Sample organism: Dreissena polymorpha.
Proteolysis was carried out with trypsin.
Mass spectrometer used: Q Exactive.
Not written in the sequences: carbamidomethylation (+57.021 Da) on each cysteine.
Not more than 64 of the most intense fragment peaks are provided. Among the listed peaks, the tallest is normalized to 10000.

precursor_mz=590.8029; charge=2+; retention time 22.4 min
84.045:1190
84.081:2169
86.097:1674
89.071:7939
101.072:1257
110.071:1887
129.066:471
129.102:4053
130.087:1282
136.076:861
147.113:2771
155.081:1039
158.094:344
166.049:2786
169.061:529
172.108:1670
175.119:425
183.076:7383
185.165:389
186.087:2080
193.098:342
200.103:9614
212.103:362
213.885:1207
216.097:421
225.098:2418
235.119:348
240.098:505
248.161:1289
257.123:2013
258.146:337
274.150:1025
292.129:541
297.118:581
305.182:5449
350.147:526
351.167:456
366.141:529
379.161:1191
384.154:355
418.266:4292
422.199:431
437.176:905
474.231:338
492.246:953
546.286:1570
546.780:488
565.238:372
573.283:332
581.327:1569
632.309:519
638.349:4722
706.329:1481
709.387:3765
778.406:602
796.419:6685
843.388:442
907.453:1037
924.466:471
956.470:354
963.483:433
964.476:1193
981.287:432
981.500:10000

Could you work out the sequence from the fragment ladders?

The precursor is at m/z 590.8029, its charge is 2+, and its neutral mass is 1179.591 Da.

The y series is read from the C-terminus and starts from water plus a proton (19.018):
y1 147.113: +128.095 = K
y2 248.161: +101.048 = T
y3 305.182: +57.021 = G
y4 418.266: +113.084 = L/I
y5 581.327: +163.061 = Y
y6 638.349: +57.022 = G
y7 709.387: +71.038 = A
y8 796.419: +87.032 = S
y10 981.500: +185.081 = possibly A + N, or G + Q (order not shown)
From the final y ion to the full peptide (MH+): 199.10 = possibly A + Q (order not shown)

b series, read from the N-terminus, beginning at a proton (1.007):
b2 200.103: +199.096 = possibly A + Q (order not shown)
b3 257.123: +57.020 = G

Given the precursor mass, the b ion at 257.123 and the y ion at 796.419 break bonds that are 128.06 apart: Q

Reading, N- to C-terminus: [gap 199.096]GQSAGYLGTK (unresolved stretches are given as masses). L stands for leucine or isoleucine, which have the same mass.

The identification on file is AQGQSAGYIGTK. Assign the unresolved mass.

199.096 = AQ (calculated 199.096)
Calculated mass 1179.588 Da; observed 1179.591 Da.

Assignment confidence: 99%
Assignments:
immonium Q-NH3: 84.045
immonium K-NH3: 84.081
immonium L/I: 86.097
immonium Q: 101.072
int(AG): 129.066
y_1-H2O: 129.102
y_1-NH3: 130.087
immonium Y: 136.076
y_1: 147.113
int(QG-CO): 158.094
a_2: 172.108
b_2-NH3: 183.076
int(QG): 186.087
b_2: 200.103
int(QS): 216.097
b_3-NH3: 240.098
y_2: 248.161
b_3: 257.123
int(AGY): 292.129
y_3: 305.182
int(SAGY): 379.161
y_4: 418.266
y_5: 581.327
y_6: 638.349
y_7: 709.387
y_8-H2O: 778.406
y_8: 796.419
y_9-NH3: 907.453
y_10-H2O: 963.483
y_10-NH3: 964.476
y_10: 981.500